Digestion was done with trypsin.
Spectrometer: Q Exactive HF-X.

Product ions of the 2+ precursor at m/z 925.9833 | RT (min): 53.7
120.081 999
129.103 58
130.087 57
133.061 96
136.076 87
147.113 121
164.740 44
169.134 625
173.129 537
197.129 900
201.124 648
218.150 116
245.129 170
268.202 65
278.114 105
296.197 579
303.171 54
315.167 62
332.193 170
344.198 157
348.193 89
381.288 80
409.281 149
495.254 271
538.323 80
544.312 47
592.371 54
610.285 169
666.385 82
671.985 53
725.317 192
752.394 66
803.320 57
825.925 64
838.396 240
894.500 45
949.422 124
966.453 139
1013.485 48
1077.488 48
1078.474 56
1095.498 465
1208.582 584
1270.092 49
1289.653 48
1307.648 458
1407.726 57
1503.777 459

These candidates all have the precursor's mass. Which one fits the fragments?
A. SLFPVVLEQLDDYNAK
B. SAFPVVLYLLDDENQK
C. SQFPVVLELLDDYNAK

A, SLFPVVLEQLDDYNAK. Matches (b and y ions) = 17 for A, 1 for B and 7 for C.

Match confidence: near certain
Marked peaks: 120.081 is immonium F; 129.103 is y(1)-H2O; 130.087 is y(1)-NH3; 136.076 is immonium Y; 147.113 is y(1); 169.134 is PV-CO internal; 173.129 is a(2); 197.129 is PV internal; 201.124 is b(2); 218.150 is y(2); 245.129 is FP internal; 278.114 is YN internal; 296.197 is PVV internal; 315.167 is y(3)-NH3; 332.193 is y(3); 344.198 is FPV internal; 348.193 is b(3); 409.281 is PVVL internal; 495.254 is y(4); 538.323 is PVVLE internal; 544.312 is b(5); 610.285 is y(5); 666.385 is PVVLEQ internal; 725.317 is y(6); 752.394 is y(13) 2+; 825.925 is y(14) 2+; 838.396 is y(7); 949.422 is y(8)-NH3; 966.453 is y(8); 1077.488 is y(9)-H2O; 1078.474 is y(9)-NH3; 1095.498 is y(9); 1208.582 is y(10); 1307.648 is y(11); 1503.777 is y(13)